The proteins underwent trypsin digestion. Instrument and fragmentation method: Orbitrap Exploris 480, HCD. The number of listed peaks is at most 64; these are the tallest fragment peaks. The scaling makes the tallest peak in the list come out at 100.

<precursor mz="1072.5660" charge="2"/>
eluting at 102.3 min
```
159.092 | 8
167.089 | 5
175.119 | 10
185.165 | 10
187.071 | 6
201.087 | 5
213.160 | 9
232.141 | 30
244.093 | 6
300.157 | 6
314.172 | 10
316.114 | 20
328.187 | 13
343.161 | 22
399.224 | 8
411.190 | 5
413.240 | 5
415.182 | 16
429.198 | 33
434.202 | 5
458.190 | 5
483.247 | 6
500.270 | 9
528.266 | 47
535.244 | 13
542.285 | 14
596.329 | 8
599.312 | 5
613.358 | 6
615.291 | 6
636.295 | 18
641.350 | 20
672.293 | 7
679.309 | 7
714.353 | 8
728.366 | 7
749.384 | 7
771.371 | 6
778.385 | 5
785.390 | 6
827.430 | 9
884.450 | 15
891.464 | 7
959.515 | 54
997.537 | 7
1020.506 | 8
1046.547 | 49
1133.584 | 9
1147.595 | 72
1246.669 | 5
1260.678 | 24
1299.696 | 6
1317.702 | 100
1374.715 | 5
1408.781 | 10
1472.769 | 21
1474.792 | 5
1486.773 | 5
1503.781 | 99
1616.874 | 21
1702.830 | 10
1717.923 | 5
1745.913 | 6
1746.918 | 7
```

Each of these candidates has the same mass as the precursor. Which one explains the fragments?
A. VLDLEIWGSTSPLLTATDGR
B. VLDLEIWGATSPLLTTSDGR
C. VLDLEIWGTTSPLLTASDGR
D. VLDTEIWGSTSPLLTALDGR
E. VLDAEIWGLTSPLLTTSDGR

Result: E, VLDAEIWGLTSPLLTTSDGR. Ion matches (b and y): 4 for A, 12 for B, 5 for C, 4 for D and 22 for E.

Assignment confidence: 0.99
Marked peaks:
159.092 W immonium
175.119 y1
185.165 a2
187.071 internal-DA
201.087 internal-AE
213.160 b2
232.141 y2
300.157 internal-LDA
314.172 internal-AEI
316.114 internal-DAE
328.187 b3
399.224 b4
429.198 internal-LDAE
434.202 y4
500.270 a5
528.266 b5
535.244 y5
613.358 a6
636.295 y6
641.350 b6
749.384 y7
827.430 b7
884.450 b8
959.515 y9
997.537 b9
1046.547 y10
1147.595 y11
1260.678 y12
1299.696 y13-H2O
1317.702 y13
1503.781 y14
1616.874 y15
1745.913 y16
1746.918 y16 isotope
Likely also present: VDQVDDPELLELVEM(+15.99)EVR, 2+, precursor 1072.53. Ions: b3 343.161, y5 679.309, y7 891.464, y8 1020.506, y9 1133.584, y10 1246.669, y12 1472.769, y14 1702.830